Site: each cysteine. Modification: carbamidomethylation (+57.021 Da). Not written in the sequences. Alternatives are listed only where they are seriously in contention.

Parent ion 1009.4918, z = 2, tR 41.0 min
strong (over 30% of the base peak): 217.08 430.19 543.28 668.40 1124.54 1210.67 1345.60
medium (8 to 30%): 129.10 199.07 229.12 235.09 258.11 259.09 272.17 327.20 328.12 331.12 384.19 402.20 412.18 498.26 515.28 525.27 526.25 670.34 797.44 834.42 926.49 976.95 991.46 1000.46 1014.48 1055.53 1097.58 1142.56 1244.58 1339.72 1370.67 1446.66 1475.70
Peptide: ESNVLPTKEVIEEESVES, probable, 90%
Mods: none; Calculated monoisotopic mass: 2016.9739 Da; Precursor error: -2.4 ppm; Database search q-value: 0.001; Peptide ends: one end was not made by the enzyme; Order taken from the database: E1-S2, P6-V10, E13-V16, E17-S18
Fragment ions: 199.07 -> b2-H2O; 217.08 -> b2; 235.09 -> y2; 327.20 -> int. NVL; 331.12 -> b3; 402.20 -> a4; 412.18 -> b4-H2O; 430.19 -> b4; 515.28 -> a5; 525.27 -> b5-H2O; 526.25 -> b5-NH3; 543.28 -> b5; 668.40 -> int. PTKEVI; 1097.58 -> b10; 1210.67 -> b11; 1339.72 -> b12; 1475.70 -> y13

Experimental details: Digestion was done with trypsin. The spectra were recorded with HCD fragmentation.